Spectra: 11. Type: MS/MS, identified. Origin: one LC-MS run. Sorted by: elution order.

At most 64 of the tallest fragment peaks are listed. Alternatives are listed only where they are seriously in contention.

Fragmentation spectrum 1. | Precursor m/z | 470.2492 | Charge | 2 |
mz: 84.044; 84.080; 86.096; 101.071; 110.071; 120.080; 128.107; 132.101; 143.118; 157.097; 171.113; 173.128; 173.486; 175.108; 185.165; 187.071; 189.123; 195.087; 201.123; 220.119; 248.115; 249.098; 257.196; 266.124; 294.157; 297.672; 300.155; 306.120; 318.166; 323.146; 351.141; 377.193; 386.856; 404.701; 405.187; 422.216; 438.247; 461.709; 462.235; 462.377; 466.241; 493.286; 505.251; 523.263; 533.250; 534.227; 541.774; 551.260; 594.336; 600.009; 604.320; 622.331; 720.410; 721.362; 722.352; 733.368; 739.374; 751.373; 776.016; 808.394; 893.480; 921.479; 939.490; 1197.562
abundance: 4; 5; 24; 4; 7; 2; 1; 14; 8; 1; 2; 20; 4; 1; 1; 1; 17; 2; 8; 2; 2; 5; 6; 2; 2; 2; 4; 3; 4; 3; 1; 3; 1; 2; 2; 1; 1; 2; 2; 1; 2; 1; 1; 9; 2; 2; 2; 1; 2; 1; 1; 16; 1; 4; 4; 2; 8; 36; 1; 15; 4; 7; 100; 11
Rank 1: TVQHGVEGL, 99%
Theoretical neutral mass: 938.4821 Da; Share of listed intensity explained: 78%; Bonds covered: 6 of 8; Observed mass: 938.484 Da
Identified fragments: 132.101: y1, 189.123: y2, 318.166: y3, 739.374: y7, 201.123: b2, 466.241: b4, 523.263: b5, 622.331: b6, 751.373: b7, 808.394: b8, 404.701: b8^2+, 171.113: y2-18, 300.155: y3-18, 721.362: y7-18, 722.352: y7-17, 505.251: b5-18, 604.320: b6-18, 733.368: b7-18, 173.128: a2, 438.247: a4, 594.336: a6, 939.490: p, 157.097: internal GV, 187.071: internal EG, 195.087: internal HG, 266.124: internal QH, 294.157: internal HGV, 323.146: internal QHG, 422.216: internal VQHG, 84.044: imm E-18, 86.096: imm L/I, 101.071: imm Q, 110.071: imm H

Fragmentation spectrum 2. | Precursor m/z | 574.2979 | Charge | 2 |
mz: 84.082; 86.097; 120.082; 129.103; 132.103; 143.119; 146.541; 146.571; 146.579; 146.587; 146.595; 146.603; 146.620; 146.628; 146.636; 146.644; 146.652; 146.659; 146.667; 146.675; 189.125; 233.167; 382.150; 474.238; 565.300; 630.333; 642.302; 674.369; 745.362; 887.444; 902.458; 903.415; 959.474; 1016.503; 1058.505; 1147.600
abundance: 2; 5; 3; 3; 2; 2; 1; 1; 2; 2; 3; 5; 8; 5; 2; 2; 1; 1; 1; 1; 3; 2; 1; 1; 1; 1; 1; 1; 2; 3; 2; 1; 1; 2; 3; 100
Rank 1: FLKGGGGGGGGGGGL, 90%
Theoretical neutral mass: 1146.5782 Da; Share of listed intensity explained: 72%; Bonds covered: 5 of 14; Observed mass: 1146.581 Da
Identified fragments: 132.103: y1, 189.125: y2, 474.238: y7, 887.444: y13, 674.369: b8, 902.458: b12, 959.474: b13, 1016.503: b14, 233.167: a2, 565.300: p-18^2+, 1147.600: p, 84.082: imm K-17, 86.097: imm L/I, 120.082: imm F

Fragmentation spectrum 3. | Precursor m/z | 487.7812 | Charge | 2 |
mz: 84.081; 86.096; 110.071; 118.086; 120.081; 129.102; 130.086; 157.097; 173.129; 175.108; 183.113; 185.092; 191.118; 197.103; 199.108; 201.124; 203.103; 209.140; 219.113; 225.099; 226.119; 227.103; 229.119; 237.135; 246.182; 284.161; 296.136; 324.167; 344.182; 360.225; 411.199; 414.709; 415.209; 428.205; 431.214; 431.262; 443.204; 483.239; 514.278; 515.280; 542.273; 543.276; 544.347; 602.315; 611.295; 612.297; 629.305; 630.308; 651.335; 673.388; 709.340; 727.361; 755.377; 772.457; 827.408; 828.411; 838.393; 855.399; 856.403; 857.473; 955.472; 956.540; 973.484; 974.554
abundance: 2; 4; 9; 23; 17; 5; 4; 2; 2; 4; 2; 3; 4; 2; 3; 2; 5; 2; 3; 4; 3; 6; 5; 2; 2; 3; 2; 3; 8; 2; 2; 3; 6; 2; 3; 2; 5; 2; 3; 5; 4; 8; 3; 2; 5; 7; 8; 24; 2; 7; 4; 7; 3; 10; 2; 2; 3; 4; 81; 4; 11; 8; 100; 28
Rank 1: TTVELANKV, 90%
Theoretical neutral mass: 973.5444 Da; Share of listed intensity explained: 21%; Bonds covered: 7 of 8; Observed mass: 973.548 Da
Identified fragments: 118.086: y1, 246.182: y2, 360.225: y3, 431.262: y4, 544.347: y5, 673.388: y6, 772.457: y7, 203.103: b2, 431.214: b4, 857.473: b8, 185.092: b2-18, 284.161: b3-18, 175.108: a2, 974.554: p, 84.081: imm K-17, 86.096: imm L/I
Further peaks fit a co-eluting peptide: FASHVSPEV/2 at m/z 486.74, with 219.113: b2, 344.182: y3, 443.204: b4, 542.273: b5, 629.305: b6, 855.399: b8

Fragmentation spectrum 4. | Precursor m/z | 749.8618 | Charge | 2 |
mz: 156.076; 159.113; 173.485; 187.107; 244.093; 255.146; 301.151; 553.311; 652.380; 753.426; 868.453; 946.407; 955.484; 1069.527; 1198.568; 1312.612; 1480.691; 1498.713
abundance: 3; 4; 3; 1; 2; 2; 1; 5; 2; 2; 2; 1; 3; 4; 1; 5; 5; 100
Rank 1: SVNENSDTVGQIVH, 99%
Theoretical neutral mass: 1497.7059 Da; Share of listed intensity explained: 93%; Bonds covered: 10 of 13; Observed mass: 1497.709 Da
Identified fragments: 156.076: y1, 255.146: y2, 553.311: y5, 652.380: y6, 753.426: y7, 868.453: y8, 955.484: y9, 1069.527: y10, 1198.568: y11, 1312.612: y12, 187.107: b2, 301.151: b3, 946.407: b9, 159.113: a2, 1498.713: p

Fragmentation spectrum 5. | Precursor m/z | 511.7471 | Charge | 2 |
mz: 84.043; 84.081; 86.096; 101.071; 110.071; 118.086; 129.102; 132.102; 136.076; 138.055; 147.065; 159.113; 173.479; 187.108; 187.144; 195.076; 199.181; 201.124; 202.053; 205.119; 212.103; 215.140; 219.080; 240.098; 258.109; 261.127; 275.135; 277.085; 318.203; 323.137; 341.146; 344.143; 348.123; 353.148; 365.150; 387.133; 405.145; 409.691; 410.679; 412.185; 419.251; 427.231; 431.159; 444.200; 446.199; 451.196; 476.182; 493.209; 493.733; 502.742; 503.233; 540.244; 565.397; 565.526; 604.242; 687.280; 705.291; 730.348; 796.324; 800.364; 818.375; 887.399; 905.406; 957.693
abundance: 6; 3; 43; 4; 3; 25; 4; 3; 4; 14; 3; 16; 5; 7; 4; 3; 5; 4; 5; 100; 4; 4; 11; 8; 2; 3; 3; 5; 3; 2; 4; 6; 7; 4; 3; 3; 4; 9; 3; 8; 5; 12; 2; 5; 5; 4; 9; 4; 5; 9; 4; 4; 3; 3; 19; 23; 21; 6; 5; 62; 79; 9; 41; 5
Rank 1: AM[Oxidation]EQQTISV, 99%
Theoretical neutral mass: 1021.4750 Da; Share of listed intensity explained: 76%; Bonds covered: 7 of 8; Observed mass: 1021.480 Da
Identified fragments: 118.086: y1, 205.119: y2, 318.203: y3, 419.251: y4, 219.080: b2, 348.123: b3, 476.182: b4, 604.242: b5, 705.291: b6, 818.375: b7, 905.406: b8, 187.108: y2-18, 412.185: b4-64, 540.244: b5-64, 687.280: b6-18, 800.364: b7-18, 887.399: b8-18, 502.742: p-18^2+, 503.233: p-17^2+, 187.144: internal TI-28, 201.124: internal IS, 215.140: internal TI, 240.098: internal EQ-18, 258.109: internal EQ, 277.085: internal M[Oxidation]E, 387.133: internal M[Oxidation]EQ-18, 405.145: internal M[Oxidation]EQ, 84.043: imm E-18, 86.096: imm L/I, 101.071: imm Q

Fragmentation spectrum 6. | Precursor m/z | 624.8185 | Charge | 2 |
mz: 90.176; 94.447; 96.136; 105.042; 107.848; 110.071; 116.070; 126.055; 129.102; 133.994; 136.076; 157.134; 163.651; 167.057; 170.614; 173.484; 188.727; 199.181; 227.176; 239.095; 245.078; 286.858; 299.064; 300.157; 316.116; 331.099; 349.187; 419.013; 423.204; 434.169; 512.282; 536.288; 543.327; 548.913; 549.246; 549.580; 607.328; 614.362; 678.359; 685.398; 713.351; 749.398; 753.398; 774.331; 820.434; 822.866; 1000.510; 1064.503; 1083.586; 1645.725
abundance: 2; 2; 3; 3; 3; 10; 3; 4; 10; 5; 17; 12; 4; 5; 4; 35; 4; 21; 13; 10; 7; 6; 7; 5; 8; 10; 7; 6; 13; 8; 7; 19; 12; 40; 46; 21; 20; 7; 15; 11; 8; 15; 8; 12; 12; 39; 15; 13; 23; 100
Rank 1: ALDEAAAALTRM[Oxidation], 99%
Theoretical neutral mass: 1247.6180 Da; Share of listed intensity explained: 30%; Bonds covered: 9 of 11; Observed mass: 1247.622 Da
Identified fragments: 423.204: y3, 536.288: y4, 607.328: y5, 678.359: y6, 749.398: y7, 820.434: y8, 1064.503: y10, 300.157: b3, 713.351: b8, 1083.586: b11, 543.327: y5-64, 614.362: y6-64, 685.398: y7-64, 1000.510: y10-64, 157.134: a2, 316.116: internal DEA

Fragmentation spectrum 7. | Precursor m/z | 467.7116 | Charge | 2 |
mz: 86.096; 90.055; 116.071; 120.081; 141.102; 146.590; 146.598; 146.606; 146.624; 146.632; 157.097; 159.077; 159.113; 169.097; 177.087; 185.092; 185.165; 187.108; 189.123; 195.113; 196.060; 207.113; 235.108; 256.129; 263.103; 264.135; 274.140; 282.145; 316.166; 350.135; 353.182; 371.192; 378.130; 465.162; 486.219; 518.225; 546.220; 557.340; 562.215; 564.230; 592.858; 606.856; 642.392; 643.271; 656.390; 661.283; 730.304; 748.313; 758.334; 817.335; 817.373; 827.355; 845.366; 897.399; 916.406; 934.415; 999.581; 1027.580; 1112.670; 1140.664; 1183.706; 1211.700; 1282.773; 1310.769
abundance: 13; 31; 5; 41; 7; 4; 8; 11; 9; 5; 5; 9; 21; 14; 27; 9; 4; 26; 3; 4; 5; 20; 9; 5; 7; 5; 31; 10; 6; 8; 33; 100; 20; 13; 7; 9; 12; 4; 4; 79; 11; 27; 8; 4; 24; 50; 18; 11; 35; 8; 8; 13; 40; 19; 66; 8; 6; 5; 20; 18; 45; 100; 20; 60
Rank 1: VSFDDPPSA, 99%
Theoretical neutral mass: 933.4080 Da; Share of listed intensity explained: 59%; Bonds covered: 6 of 8; Observed mass: 933.409 Da
Identified fragments: 90.055: y1, 177.087: y2, 274.140: y3, 371.192: y4, 486.219: y5, 748.313: y7, 187.108: b2, 564.230: b5, 661.283: b6, 758.334: b7, 845.366: b8, 159.077: y2-18, 256.129: y3-18, 353.182: y4-18, 730.304: y7-18, 817.335: y8-18, 169.097: b2-18, 316.166: b3-18, 546.220: b5-18, 643.271: b6-18, 827.355: b8-18, 159.113: a2, 817.373: a8, 934.415: p, 157.097: internal PS-28, 185.092: internal PS, 195.113: internal PP, 207.113: internal SF-28, 235.108: internal SF, 263.103: internal FD, 264.135: internal PPS-18, 282.145: internal PPS, 350.135: internal SFD, 378.130: internal FDD, 465.162: internal SFDD, 120.081: imm F

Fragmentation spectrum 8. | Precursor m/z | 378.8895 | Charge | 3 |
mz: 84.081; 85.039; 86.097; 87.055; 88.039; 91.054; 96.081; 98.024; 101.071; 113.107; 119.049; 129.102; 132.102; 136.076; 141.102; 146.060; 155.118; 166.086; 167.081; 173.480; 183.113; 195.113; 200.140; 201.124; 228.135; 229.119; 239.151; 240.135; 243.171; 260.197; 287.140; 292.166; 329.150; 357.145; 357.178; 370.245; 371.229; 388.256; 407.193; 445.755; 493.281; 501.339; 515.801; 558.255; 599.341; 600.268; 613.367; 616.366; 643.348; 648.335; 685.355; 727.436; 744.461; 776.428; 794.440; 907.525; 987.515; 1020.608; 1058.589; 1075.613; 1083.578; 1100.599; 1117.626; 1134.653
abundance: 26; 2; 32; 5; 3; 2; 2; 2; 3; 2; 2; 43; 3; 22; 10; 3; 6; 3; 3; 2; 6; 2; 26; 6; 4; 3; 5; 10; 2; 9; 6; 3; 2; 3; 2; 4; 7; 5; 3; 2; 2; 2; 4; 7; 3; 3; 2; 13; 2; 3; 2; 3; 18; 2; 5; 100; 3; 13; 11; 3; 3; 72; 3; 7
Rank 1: NIYKDLQKL, 99%
Theoretical neutral mass: 1133.6445 Da; Share of listed intensity explained: 58%; Bonds covered: 8 of 8; Observed mass: 1133.647 Da
Identified fragments: 132.102: y1, 260.197: y2, 388.256: y3, 501.339: y4, 616.366: y5, 744.461: y6, 907.525: y7, 1020.608: y8, 228.135: b2, 243.171: y2-17, 370.245: y3-18, 371.229: y3-17, 599.341: y5-17, 727.436: y6-17, 445.755: y7-17^2+, 493.281: b8-18^2+, 87.055: a1, 200.140: a2, 1134.653: p, 201.124: internal DL-28, 229.119: internal DL, 292.166: internal YK, 357.178: internal DLQ, 407.193: internal YKD, 84.081: imm K-17, 86.097: imm L/I, 88.039: imm D, 101.071: imm Q, 136.076: imm Y

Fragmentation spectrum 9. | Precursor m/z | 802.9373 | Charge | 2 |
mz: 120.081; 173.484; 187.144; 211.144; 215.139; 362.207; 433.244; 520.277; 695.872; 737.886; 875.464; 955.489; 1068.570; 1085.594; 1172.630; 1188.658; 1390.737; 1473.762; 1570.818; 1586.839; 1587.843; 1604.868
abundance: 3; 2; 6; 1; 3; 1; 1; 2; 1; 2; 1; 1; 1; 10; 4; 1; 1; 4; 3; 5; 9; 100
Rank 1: TLFASPLAKSTANGNL, 90%
Theoretical neutral mass: 1603.8570 Da; Share of listed intensity explained: 86%; Bonds covered: 7 of 15; Observed mass: 1603.860 Da
Identified fragments: 875.464: y9, 1085.594: y11, 1172.630: y12, 1390.737: y14, 695.872: y14^2+, 215.139: b2, 362.207: b3, 433.244: b4, 520.277: b5, 1188.658: b12, 1473.762: b15, 1068.570: y11-17, 187.144: a2, 1604.868: p, 120.081: imm F

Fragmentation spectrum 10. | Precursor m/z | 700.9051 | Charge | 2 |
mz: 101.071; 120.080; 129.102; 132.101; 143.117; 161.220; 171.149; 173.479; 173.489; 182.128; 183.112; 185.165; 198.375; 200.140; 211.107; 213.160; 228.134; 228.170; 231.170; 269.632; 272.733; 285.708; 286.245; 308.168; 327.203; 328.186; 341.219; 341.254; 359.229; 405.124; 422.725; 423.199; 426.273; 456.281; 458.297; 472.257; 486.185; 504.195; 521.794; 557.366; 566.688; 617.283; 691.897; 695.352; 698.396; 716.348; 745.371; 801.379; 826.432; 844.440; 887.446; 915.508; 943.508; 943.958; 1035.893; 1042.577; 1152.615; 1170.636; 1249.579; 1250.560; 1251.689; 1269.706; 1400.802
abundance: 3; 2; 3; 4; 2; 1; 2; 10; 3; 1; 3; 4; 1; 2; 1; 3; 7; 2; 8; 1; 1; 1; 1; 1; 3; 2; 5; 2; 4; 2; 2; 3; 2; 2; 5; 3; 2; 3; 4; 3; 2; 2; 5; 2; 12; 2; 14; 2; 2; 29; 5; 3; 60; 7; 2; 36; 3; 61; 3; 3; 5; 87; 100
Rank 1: KVIDSSDVVVQVL, 99%
Theoretical neutral mass: 1399.7922 Da; Share of listed intensity explained: 84%; Bonds covered: 9 of 12; Observed mass: 1399.796 Da
Identified fragments: 132.101: y1, 231.170: y2, 359.229: y3, 458.297: y4, 557.366: y5, 228.170: b2, 341.254: b3, 456.281: b4, 745.371: b7, 844.440: b8, 422.725: b8^2+, 943.508: b9, 472.257: b9^2+, 1042.577: b10, 521.794: b10^2+, 1170.636: b11, 1269.706: b12, 213.160: y2-18, 341.219: y3-18, 826.432: b8-18, 1152.615: b11-18, 1251.689: b12-18, 915.508: a9, 691.897: p-18^2+, 1400.802: p, 200.140: internal VQ-28, 228.134: internal VQ, 327.203: internal VVQ, 328.186: internal VID, 405.124: internal DSSD, 426.273: internal VVVQ, 101.071: imm Q

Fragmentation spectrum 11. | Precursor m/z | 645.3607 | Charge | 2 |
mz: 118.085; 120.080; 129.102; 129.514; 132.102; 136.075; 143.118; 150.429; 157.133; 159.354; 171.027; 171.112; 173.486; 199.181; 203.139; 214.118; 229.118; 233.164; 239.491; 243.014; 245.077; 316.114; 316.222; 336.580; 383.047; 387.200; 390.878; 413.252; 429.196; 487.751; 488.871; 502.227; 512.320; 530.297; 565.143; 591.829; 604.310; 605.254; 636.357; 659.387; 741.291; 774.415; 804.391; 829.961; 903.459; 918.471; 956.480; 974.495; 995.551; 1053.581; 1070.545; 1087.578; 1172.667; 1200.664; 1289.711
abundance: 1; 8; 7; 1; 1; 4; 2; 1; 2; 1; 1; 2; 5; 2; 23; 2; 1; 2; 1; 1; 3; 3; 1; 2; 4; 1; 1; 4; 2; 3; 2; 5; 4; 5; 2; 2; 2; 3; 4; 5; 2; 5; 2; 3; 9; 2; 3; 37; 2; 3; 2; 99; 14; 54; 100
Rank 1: GLKNVFDEAILA, 99%
Theoretical neutral mass: 1288.7027 Da; Share of listed intensity explained: 84%; Bonds covered: 9 of 11; Observed mass: 1288.707 Da
Identified fragments: 203.139: y2, 316.222: y3, 171.112: b2, 413.252: b4, 512.320: b5, 659.387: b6, 774.415: b7, 903.459: b8, 974.495: b9, 487.751: b9^2+, 1087.578: b10, 1200.664: b11, 956.480: b9-18, 1070.545: b10-17, 591.829: b11-18^2+, 143.118: a2, 1172.667: a11, 636.357: p-18^2+, 1289.711: p, 214.118: internal NV, 245.077: internal DE, 316.114: internal DEA, 429.196: internal DEAI, 120.080: imm F

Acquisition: The sample was prepared from Homo sapiens. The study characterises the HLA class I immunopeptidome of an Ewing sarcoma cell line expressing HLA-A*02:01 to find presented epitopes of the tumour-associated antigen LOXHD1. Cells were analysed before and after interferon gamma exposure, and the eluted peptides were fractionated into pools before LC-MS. The sample: run type: fraction series; strain: SK-N-MC expressing HLA-A*02:01; material: cells; health: Ewing sarcoma; treatment: untreated; extract: HLA class I peptides (bb7.2 immunoprecipitation); fraction: 4. Was there a digestion step? No, the peptides were measured without protease treatment. Which instrument? Orbitrap Fusion.